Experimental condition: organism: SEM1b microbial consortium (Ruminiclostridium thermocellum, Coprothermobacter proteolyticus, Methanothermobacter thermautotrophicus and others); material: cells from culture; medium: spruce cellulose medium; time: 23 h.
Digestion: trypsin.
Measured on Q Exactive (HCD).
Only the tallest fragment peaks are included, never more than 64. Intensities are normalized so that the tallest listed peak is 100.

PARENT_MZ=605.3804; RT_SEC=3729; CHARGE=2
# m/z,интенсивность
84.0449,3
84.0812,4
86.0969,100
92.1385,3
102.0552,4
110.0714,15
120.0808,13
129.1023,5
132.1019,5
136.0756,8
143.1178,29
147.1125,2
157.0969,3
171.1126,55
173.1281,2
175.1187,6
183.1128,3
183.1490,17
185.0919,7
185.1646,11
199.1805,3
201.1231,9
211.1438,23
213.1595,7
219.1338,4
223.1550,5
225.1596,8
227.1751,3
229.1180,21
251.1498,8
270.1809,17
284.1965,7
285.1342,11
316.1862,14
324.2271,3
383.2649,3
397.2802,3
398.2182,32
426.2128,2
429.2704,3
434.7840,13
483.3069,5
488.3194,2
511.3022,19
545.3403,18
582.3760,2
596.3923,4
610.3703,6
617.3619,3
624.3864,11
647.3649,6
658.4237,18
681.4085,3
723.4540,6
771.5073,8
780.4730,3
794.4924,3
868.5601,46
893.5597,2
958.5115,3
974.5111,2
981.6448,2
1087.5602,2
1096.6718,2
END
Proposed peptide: IDIPLIGIISR
Conf.: very likely, 90%
Mods: none
Mass error: -2.5 ppm
Intensity explained: 38%
Cleavages seen: 8 of 10
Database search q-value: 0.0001
Source protein: Glycogen synthase (glgA, A3DC42)
Organism: Acetivibrio thermocellus
Precursor neutral mass: 1208.746 Da
Assigned peaks:
86.0969	immonium L/I
868.5601	y(8)
229.1180	b(2)
658.4237	y(6)
545.3403	y(5)
434.7840	y(8)++
201.1231	a(2)
771.5073	y(7)
284.1965	internal LIG
175.1187	y(1)
324.2271	internal IPL
397.2802	internal LIGI
981.6448	y(9)
488.3194	y(4)
1096.6718	y(10)
Probable co-eluting peptide: VFRPFPVDELAQALSK/3 at m/z 606.34, with y(1) 147.1125, y(6) 617.3619, b(5) 647.3649, b(8) 958.5115, y(9) 974.5111, b(9) 1087.5602